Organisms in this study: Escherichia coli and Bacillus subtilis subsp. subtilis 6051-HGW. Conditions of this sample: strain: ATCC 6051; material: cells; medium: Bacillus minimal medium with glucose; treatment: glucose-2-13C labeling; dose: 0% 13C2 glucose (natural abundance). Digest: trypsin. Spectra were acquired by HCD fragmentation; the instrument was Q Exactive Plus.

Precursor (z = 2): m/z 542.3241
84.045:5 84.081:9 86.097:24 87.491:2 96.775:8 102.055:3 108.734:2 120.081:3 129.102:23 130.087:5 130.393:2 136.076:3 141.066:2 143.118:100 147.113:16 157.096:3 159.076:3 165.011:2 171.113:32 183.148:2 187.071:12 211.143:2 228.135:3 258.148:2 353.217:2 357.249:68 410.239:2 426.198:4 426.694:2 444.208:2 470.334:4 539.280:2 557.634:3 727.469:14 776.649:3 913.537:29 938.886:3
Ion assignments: 147.113: y1, 357.249: y3, 470.334: y4, 727.469: y7, 913.537: y9, 171.113: b2, 228.135: b3, 444.208: b5, 129.102: y1-H2O, 130.087: y1-NH3, 426.198: b5-H2O, 143.118: a2, 157.096: internal-VG, 159.076: internal-GE-CO, 183.148: internal-IP-CO, 187.071: internal-GE, 211.143: internal-IP, 84.045: Imm-E-H2O, 84.081: Imm-K-NH3, 86.097: Imm-L/I, 102.055: Imm-E
Plausible peptides:
#1 AVGESVAIPLK	99%
Modifications: none
Molecular formula: C49H86N12O15
Monoisotopic mass: 1082.6336 Da
Bond coverage: 7 of 10
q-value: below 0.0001
Protein match: UDP-glucose 4-epimerase (galE, P55180)
Location: 85-95
Taxon: Bacillus subtilis
Neutral mass: 1082.634 Da